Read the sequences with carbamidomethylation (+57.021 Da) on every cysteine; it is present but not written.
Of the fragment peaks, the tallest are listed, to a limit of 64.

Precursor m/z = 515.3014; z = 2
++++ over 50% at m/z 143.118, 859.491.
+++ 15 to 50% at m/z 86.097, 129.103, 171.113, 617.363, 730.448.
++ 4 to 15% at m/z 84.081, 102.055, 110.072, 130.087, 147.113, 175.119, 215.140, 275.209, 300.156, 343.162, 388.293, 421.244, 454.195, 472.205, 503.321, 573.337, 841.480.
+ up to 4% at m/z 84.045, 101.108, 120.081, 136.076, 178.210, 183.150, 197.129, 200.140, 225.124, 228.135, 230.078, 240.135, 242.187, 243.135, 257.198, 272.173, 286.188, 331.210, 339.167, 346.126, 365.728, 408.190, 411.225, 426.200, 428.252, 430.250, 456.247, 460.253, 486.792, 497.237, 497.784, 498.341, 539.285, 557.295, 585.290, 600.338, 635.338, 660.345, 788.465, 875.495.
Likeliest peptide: [+42.0106]-KENIDLKK (probable); [+42.0106]-KEINDLKK (outside chance)
Two adjacent residues could be the other way round.
PTMs: acetylation on the N-terminus; Chemical formula: C45H80N12O15; Theoretical neutral mass: 1028.5866 Da; Precursor error: +1.6 ppm; Residues whose order the peaks leave open: N3-I4
Peak assignments, taking the likeliest candidate: E-H2O immonium = 84.05 | K-NH3 immonium = 84.08 | L/I immonium = 86.10 | K immonium = 101.11 | E immonium = 102.06 | y1-H2O = 129.10 | y1-NH3 = 130.09 | a1 = 143.12 | y1 = 147.11 | b1 = 171.11 | int. NI-CO = 200.14 | int. NI = 228.14 | int. LK = 242.19 | y2-H2O = 257.20 | y2 = 275.21 | b2 = 300.16 | int. NID = 343.16 | y6²⁺ = 365.73 | y3 = 388.29 | y7-H2O²⁺ = 421.24 | y7²⁺ = 430.25 | int. NIDL = 456.25 | int. ENID = 472.21 | y4 = 503.32 | y6 = 730.45 | y7-H2O = 841.48 | y7 = 859.49

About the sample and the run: Sampled organism(s): Borreliella burgdorferi. The sample: run type: fraction series; strain: B31-5A4; extract: total proteome, high pH reversed-phase fractionation; fraction: fraction 14.